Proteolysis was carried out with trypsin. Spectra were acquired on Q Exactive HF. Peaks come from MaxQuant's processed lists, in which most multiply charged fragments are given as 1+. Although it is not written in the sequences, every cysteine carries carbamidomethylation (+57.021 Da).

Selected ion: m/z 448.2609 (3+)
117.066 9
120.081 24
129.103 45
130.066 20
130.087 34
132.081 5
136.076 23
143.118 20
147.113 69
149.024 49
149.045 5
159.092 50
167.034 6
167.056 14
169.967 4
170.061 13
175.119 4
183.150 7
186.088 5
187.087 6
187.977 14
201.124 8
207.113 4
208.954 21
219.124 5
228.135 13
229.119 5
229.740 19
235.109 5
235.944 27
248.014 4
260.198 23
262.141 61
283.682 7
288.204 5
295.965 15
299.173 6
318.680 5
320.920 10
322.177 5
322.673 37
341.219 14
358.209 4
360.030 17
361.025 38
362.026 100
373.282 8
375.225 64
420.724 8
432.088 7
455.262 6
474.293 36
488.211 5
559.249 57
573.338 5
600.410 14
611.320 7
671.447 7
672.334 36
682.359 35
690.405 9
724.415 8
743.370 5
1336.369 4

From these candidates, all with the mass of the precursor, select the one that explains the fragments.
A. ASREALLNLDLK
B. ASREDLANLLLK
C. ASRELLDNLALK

Result: B, ASREDLANLLLK.

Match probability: 99%
Ions assigned: 129.103 is y1-H2O | 130.087 is y1-NH3 | 147.113 is y1 | 260.198 is y2 | 299.173 is internal LAN | 341.219 is internal NLL | 373.282 is y3 | 488.211 is internal SRED | 559.249 is b5 | 600.410 is y5 | 671.447 is y6 | 672.334 is b6 | 743.370 is b7